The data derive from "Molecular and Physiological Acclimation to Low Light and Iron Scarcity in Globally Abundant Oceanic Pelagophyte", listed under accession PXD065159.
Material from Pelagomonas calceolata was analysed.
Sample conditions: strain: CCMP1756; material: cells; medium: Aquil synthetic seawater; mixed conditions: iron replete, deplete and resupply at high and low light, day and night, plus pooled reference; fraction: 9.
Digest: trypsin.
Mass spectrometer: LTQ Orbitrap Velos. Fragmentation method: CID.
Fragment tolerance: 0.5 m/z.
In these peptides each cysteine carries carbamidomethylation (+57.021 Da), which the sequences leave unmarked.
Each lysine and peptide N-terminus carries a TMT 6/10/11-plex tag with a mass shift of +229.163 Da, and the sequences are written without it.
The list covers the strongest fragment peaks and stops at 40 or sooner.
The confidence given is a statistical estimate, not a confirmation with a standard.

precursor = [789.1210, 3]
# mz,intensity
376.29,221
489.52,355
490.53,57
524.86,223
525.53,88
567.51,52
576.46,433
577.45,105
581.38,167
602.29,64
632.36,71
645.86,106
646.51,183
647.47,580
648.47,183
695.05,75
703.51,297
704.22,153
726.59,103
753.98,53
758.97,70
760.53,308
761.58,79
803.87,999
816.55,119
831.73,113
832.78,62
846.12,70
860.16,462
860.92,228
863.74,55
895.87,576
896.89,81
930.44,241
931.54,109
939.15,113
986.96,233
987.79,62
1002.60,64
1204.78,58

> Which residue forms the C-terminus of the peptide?
Lysine, K.

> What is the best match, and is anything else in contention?
AIIAQHNALEDEAIASIK
Certainty: 0.99

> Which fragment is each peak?
  803.87 b13++
  647.47 y4
  895.87 b15++
  860.16 b14++
  576.46 y3
  489.52 y2 or b7++
  760.53 y5
  703.51 b11++
  524.86 b8++
  376.29 y1
  648.47 y4 M+1
  581.38 b9++
  831.73 y6
  939.15 b16++
  645.86 b10++
  577.45 y3 M+1
  726.59 b5
  761.58 y5 M+1
  758.97 b12-H2O++
  832.78 y6 M+1
  1204.78 y9
  863.74 b6